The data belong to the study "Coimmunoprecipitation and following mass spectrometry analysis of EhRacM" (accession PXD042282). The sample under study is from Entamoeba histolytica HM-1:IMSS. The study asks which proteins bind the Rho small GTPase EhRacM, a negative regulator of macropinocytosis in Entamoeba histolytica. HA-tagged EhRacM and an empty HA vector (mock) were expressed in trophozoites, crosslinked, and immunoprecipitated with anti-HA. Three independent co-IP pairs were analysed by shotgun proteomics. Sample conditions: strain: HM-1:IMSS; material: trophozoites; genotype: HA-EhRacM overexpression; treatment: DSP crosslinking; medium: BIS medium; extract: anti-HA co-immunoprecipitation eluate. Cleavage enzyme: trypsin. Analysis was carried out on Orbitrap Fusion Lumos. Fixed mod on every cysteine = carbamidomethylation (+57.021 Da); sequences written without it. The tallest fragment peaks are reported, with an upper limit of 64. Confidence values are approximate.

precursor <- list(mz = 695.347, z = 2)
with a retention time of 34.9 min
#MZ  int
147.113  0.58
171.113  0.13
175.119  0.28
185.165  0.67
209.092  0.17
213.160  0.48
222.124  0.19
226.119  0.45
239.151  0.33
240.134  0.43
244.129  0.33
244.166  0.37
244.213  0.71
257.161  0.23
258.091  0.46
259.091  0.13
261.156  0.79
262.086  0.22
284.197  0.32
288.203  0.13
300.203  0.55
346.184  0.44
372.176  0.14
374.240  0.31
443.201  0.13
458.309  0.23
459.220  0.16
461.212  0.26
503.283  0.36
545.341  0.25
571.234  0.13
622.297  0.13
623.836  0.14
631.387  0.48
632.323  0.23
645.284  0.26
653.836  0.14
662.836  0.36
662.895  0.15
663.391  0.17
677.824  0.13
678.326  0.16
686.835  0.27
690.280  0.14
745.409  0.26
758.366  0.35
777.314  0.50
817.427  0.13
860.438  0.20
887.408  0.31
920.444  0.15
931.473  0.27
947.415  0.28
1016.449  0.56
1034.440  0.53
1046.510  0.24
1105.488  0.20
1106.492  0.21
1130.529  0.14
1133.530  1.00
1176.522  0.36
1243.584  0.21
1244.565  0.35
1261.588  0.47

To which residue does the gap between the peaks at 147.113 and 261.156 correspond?
A residue mass of 114.043, that of asparagine (N), matches the observed gap of 114.043.

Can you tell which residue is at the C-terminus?
Lysine, written K.

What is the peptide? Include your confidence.
KQSDADLEELNK
Reliability: 99%

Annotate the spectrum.
1133.53 [y10], 261.16 [y2], 147.11 [y1], 1016.45 [b9], 1261.59 [y11], 240.13 [b2-NH3], 503.28 [y4], 1244.57 [y11-NH3], 758.37 [b7], 244.13 [y2-NH3], 239.15 [b2-H2O], 887.41 [b8], 374.24 [y3], 686.84 [precursor-NH3^2], 931.47 [y8], 645.28 [b6], 745.41 [y6], 1046.51 [y9], 257.16 [b2], 632.32 [y5], 1243.58 [b11], 860.44 [y7], 459.22 [b4], 372.18 [LEE internal], 259.09 [EE internal], 622.30 [b11^2]

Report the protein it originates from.
Myosin heavy chain (EHI_110180, C4LU72), residues 1499 to 1510.

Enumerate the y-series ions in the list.
y1, y2, y3, y4, y5, y6, y7, y8, y9, y10 and y11.